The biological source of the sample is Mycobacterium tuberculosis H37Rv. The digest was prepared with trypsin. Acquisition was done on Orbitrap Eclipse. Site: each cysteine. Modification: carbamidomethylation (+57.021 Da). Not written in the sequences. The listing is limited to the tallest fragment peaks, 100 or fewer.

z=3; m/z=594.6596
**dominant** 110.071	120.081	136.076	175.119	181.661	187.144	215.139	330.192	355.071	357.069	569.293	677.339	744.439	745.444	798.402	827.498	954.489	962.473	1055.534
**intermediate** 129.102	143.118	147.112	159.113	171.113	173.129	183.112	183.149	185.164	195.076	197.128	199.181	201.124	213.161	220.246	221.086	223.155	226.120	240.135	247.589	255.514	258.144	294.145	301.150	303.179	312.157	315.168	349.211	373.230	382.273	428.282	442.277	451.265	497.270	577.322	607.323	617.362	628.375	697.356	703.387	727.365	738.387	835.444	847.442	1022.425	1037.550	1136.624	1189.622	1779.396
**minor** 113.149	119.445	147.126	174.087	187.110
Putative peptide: TLVSNLVTGVTQGYTTK (very strong)
Mods: none; Elemental formula: C78H132N20O27; Precursor mass error: -0.1 ppm; Matched intensity: 36%; Backbone bonds with an ion: 9 of 16; Measured neutral mass: 1780.957 Da
Peak assignments: [(147.11, "y1"), (349.21, "y3"), (569.29, "y5"), (697.36, "y6"), (798.40, "y7"), (954.49, "y9"), (1055.53, "y10"), (215.14, "b2"), (628.38, "b6"), (129.10, "y1-H2O"), (197.13, "b2-H2O"), (497.27, "b5-H2O"), (187.14, "a2"), (240.14, "internal VTG-H2O"), (258.14, "internal VTG"), (301.15, "internal VSN"), (315.17, "internal SNL"), (136.08, "Y immonium")]